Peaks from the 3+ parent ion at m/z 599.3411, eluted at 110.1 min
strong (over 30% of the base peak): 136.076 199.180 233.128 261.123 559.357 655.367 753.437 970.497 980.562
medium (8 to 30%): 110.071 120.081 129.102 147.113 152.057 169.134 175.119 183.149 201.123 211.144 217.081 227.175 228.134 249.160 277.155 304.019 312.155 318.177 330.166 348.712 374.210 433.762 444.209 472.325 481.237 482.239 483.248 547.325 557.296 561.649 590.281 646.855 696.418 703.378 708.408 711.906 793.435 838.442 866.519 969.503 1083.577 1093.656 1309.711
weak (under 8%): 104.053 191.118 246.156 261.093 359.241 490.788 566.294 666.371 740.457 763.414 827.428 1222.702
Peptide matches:
1) IPYISELNIGHSIIAR - 0.99
Mods: none; Calculated monoisotopic mass: 1794.9992 Da; Precursor mass error: +1.3 ppm; Organism: Helicobacter cinaedi; Precursor neutral mass: 1795.001 Da
Fragment ions: y7 (753.437), internal PY-CO (233.128), internal PY (261.123), internal II-CO (199.180), immonium Y (136.076), y5 (559.357), y9 (980.562), y12++ (655.367), y12 (1309.711), internal IS (201.123), internal YI-CO (249.160), y13++ (711.906), y6 (696.418), y8 (866.519), immonium H (110.071), internal II (227.175), b2 (211.144), y1 (175.119), b3 (374.210), a2 (183.149), internal SE (217.081), y10++ (547.325), y10 (1093.656), internal ISE (330.166), internal LN (228.134), b6 (703.378), y14++ (793.435), internal SELN (444.209), y4 (472.325), y6++ (348.712), internal ISE-H2O (312.155), internal YI (277.155), y12-NH3++ (646.855), internal PYISE (590.281), y15+++ (561.649), y8++ (433.762), b10-NH3 (1083.577), y9++ (490.788), y3 (359.241), y11 (1222.702), y2 (246.156)

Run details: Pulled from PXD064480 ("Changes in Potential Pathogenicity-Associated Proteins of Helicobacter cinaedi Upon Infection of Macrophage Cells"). The biological material was derived from Helicobacter cinaedi CCUG 18818 = ATCC BAA-847. Recorded for this sample: strain: ATCC BAA-847. The digesting enzyme was trypsin. These spectra were measured on Q Exactive HF.